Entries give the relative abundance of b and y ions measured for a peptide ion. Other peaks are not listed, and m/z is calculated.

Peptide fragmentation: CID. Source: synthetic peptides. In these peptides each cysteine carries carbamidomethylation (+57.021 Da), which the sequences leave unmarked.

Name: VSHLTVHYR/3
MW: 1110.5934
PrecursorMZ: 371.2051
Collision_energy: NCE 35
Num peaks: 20
175.119 16 y1+
187.108 102 b2+
219.129 1 b4++
238.124 190 y3++
269.653 8 b5++
287.658 51 y4++
324.167 49 b3+
338.182 841 y2+
387.716 65 b7++
394.724 220 y6++
437.251 13 b4+
463.254 950 y7++
469.248 8 b8++
475.241 98 y3+
506.770 999 y8++
538.298 31 b5+
574.310 27 y4+
637.367 27 b6+
675.357 79 y5+
788.441 38 y6+

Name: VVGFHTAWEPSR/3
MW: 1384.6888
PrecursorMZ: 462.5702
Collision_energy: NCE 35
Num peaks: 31
175.119 2 y1+
180.106 9 y3++
199.144 93 b2+
244.627 1 y4++
256.166 2 b3+
262.151 3 y2+
270.650 1 b5++
321.174 2 b6++
337.666 10 y5++
356.692 11 b7++
359.204 56 y3+
373.185 1 y6++
403.234 1 b4+
423.709 3 y7++
449.732 13 b8++
488.246 14 y4+
492.238 11 y8++
514.253 52 b9++
540.293 3 b5+
562.780 2 b10++
565.773 9 y9++
594.283 999 y10++
641.341 1 b6+
643.817 55 y11++
674.326 22 y5+
712.378 6 b7+
745.363 4 y6+
846.410 4 y7+
898.457 3 b8+
983.469 1 y8+
1027.500 3 b9+

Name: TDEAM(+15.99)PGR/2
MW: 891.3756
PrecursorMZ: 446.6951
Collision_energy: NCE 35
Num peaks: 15
175.119 250 y1+
217.082 383 b2+
232.140 38 y2+
274.136 13 y5++
329.193 999 y3+
338.658 102 y6++
346.124 254 b3+
396.171 77 y7++
417.162 166 b4+
476.229 358 y4+
547.266 506 y5+
564.197 479 b5+
676.308 613 y6+
718.271 95 b7+
791.335 44 y7+

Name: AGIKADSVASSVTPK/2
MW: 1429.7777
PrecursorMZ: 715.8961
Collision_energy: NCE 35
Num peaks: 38
242.150 48 b3+
244.166 228 y2+
322.174 7 b7++
345.195 166 y7++
345.213 166 y3+
370.245 81 b4+
407.227 14 b9++
438.245 25 y9++
441.282 178 b5+
444.282 120 y4+
494.259 13 b11++
495.759 27 y10++
531.277 164 y11++
531.314 164 y5+
543.793 25 b12++
556.309 398 b6+
594.317 114 b13++
595.325 704 y12++
618.346 286 y6+
642.843 124 b14++
643.341 190 b7+
651.867 500 y13++
680.378 221 y14++
689.383 999 y7+
742.409 298 b8+
788.451 235 y8+
813.446 123 b9+
875.483 642 y9+
900.479 81 b10+
987.511 68 b11+
990.510 575 y10+
1061.547 914 y11+
1086.579 173 b12+
1187.627 457 b13+
1189.642 134 y12+
1284.679 31 b14+
1302.726 20 y13+
1359.748 1 y14+